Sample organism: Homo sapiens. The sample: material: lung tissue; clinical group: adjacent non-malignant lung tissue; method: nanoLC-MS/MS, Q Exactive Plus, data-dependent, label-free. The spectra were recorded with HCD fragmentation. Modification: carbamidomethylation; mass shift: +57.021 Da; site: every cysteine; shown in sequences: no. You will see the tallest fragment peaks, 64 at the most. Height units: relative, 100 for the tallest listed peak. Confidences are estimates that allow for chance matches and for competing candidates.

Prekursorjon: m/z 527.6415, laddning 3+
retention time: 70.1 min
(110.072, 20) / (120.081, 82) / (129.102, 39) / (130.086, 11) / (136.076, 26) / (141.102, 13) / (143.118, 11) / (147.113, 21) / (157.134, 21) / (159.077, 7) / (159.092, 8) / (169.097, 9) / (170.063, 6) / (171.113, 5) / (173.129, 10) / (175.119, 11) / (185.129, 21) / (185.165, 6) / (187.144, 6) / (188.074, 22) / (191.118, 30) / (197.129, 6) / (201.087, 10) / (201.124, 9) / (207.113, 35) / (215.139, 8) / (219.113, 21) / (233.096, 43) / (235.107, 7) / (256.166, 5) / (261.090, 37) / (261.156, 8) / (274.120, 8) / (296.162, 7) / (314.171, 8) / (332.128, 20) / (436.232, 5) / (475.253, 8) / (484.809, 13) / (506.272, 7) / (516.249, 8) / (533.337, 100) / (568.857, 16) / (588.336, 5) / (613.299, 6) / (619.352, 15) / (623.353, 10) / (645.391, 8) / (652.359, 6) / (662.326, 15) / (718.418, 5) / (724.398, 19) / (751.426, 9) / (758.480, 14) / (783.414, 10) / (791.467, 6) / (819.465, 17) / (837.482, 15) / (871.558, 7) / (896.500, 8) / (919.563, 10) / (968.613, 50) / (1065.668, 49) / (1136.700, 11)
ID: MEAIAPPLLQELKK (confidence 0.99)
Modifications: none
Molecular formula: C72H125N17O20S
Calculated mass: 1579.9008 Da
Cleavages seen: 9 of 13
Protein: Fatty acid synthase (FASN, P49327)
Observed mass: 1579.903 Da
Peak identities: 533.337 [y9++] | 968.613 [y8+] | 1065.668 [y9+] | 233.096 [a2+] | 129.102 [y1-H2O+] | 261.090 [b2+] | 147.113 [y1+] | 332.128 [b3+] | 568.857 [y10++] | 758.480 [y6+] | 484.809 [y8++] | 1136.700 [y10+] | 130.086 [y1-NH3+] | 516.249 [b5+] | 645.391 [y5+] | 314.171 [internal-EAI] | 871.558 [y7+] | 296.162 [internal-EAI-H2O] | 613.299 [b6+] | 256.166 [internal-AIA]